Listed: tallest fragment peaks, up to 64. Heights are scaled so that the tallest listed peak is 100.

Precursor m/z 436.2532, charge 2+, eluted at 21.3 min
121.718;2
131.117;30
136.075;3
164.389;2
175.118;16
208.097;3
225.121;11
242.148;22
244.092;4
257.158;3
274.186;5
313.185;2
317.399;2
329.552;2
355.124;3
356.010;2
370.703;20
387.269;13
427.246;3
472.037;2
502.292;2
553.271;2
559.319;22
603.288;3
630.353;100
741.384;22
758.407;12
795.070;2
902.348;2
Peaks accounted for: {"175.118": "y1 +R", "274.186": "y2 +V", "387.269": "y3 +I", "502.292": "y4 +D", "559.319": "y5 +G", "630.353": "y6 +A", "758.407": "y7 +Q", "242.148": "b2 +LQ", "313.185": "b3 +A", "257.158": "y2-NH3", "741.384": "y7-NH3", "370.703": "y7-H2O++", "225.121": "b2-NH3", "427.246": "p-H2O++", "244.092": "internal AGD"}
ID: LQAGDIVR (99%)
Mods: none
Formula: C37H66N12O12
Bonds covered: 7 of 7
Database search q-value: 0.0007
Measured neutral mass: 870.492 Da

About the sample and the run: The protease used was trypsin. The instrument in this experiment was Orbitrap Exploris 480; ions were fragmented by HCD.